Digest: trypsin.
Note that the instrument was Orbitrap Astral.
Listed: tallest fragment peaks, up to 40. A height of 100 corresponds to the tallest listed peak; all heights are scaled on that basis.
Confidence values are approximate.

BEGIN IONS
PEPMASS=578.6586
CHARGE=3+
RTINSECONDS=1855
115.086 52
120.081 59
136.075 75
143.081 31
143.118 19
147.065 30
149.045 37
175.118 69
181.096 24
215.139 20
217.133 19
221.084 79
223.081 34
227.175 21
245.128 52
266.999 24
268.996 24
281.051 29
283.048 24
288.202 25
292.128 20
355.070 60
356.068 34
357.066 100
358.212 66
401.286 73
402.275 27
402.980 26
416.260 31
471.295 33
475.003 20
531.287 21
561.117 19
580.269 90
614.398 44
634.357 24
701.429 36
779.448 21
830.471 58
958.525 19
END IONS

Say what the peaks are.
175.118 (y1 +R) | 288.202 (y2 +I) | 401.286 (y3 +I) | 614.398 (y5 +NV) | 701.429 (y6 +S) | 830.471 (y7 +E) | 958.525 (y8 +Q) | 143.081 (b2 +AA) | 115.086 (a2) | 358.212 (PFL internal) | 471.295 (PFLI internal) | 634.357 (PFLIY internal) | 120.081 (imm F) | 136.075 (imm Y)

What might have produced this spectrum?
1) AAPFLIYQESNVIIR | confident, 99%